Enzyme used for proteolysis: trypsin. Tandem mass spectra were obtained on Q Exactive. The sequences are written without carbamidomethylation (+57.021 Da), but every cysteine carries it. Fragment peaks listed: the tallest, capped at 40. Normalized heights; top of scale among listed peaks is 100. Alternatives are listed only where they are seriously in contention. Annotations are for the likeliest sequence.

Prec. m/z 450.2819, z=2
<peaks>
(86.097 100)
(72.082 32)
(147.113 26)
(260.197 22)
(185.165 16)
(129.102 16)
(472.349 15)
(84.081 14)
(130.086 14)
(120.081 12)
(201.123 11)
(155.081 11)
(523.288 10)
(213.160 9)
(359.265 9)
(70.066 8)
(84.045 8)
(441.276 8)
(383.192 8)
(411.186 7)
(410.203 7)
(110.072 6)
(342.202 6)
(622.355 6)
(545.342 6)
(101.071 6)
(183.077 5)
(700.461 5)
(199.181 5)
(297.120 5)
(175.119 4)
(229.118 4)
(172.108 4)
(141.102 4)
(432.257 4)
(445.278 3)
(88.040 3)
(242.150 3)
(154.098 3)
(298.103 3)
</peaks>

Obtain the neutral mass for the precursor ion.
898.549 Da, found by subtracting 1.00728 from the m/z and multiplying the difference by 2.

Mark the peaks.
[(72.082, "imm(V)"), (84.045, "imm(Q-NH3)"), (84.081, "imm(K-NH3)"), (86.097, "imm(L/I)"), (88.040, "imm(D)"), (101.071, "a(1)"), (129.102, "y(1)-H2O"), (130.086, "y(1)-NH3"), (147.113, "y(1)"), (172.108, "a(2)"), (183.077, "b(2)-NH3"), (185.165, "LV-CO internal"), (201.123, "DI-CO internal"), (213.160, "LV internal"), (229.118, "DI internal"), (260.197, "y(2)"), (297.120, "b(3)-H2O"), (298.103, "b(3)-NH3"), (342.202, "DIL internal"), (359.265, "y(3)"), (410.203, "b(4)-H2O"), (411.186, "b(4)-NH3"), (441.276, "prec-H2O²⁺"), (472.349, "y(4)"), (523.288, "b(5)-H2O"), (622.355, "b(6)-H2O"), (700.461, "y(6)")]

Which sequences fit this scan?
QADILVLK
Probability correct: 98%
Also possible: none

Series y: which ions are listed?
y1, y2, y3, y4 and y6.

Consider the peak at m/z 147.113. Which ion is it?
The signal at m/z 147.113 corresponds to y(1), namely the last residue (K), charge 1+.

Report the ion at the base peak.
m/z 86.097 represents imm(L/I), namely the immonium ion of leucine or isoleucine.

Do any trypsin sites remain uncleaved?
It has none.